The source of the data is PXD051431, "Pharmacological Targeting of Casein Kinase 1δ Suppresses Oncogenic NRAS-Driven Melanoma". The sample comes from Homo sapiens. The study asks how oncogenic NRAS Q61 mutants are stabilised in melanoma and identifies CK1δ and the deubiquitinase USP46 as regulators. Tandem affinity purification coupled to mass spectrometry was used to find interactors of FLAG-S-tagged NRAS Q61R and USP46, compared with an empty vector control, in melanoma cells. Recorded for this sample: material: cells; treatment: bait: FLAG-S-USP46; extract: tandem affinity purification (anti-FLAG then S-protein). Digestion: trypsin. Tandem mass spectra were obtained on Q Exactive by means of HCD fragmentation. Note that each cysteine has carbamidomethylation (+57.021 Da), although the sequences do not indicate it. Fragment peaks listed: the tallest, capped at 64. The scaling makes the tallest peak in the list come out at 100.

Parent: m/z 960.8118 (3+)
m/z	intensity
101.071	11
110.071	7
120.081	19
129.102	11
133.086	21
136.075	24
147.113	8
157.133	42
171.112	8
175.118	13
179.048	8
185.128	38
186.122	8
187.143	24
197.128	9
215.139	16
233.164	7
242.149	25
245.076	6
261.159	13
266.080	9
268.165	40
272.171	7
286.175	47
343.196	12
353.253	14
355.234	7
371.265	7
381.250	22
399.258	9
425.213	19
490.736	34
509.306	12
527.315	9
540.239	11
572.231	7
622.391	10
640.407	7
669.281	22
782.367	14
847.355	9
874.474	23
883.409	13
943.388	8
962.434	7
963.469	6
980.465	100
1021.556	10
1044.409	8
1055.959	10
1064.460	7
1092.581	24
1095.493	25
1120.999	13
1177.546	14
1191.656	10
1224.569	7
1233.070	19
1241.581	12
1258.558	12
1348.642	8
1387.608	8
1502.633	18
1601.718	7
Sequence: ALTIQLIQNHFVDEYDPTIEDSYR - 0.99
Modified residues: none
Molecular formula: C129H194N32O43
Monoisotopic mass: 2879.3978 Da
Intensity explained: 77%
Precursor neutral mass: 2879.414 Da
Peptide ends: one end was not made by the enzyme
Residues the ladder does not order: A1-L2, Q8-V12, S22-Y23
Marked peaks: 101.07 imm Q, 110.07 imm H, 120.08 imm F, 136.08 imm Y, 157.13 a2, 175.12 y1, 185.13 b2, 187.14 internal LT-CO, 197.13 internal LT-H2O, 215.14 internal LT, 242.15 internal IQ, 245.08 internal DE, 268.17 b3-H2O, 286.18 b3, 343.20 internal TIQ, 355.23 internal IQL, 371.27 a4, 381.25 b4-H2O, 399.26 b4, 425.21 y3, 490.74 y8++, 509.31 b5-H2O, 527.32 b5, 540.24 y4, 622.39 b6-H2O, 640.41 b6, 669.28 y5, 782.37 y6, 883.41 y7, 980.47 y8, 1055.96 y17-NH3++, 1064.46 y17++, 1095.49 y9, 1121.00 y18++, 1177.55 y19++, 1233.07 y20-NH3++, 1241.58 y20++, 1258.56 y10, 1348.64 y22++, 1387.61 y11, 1502.63 y12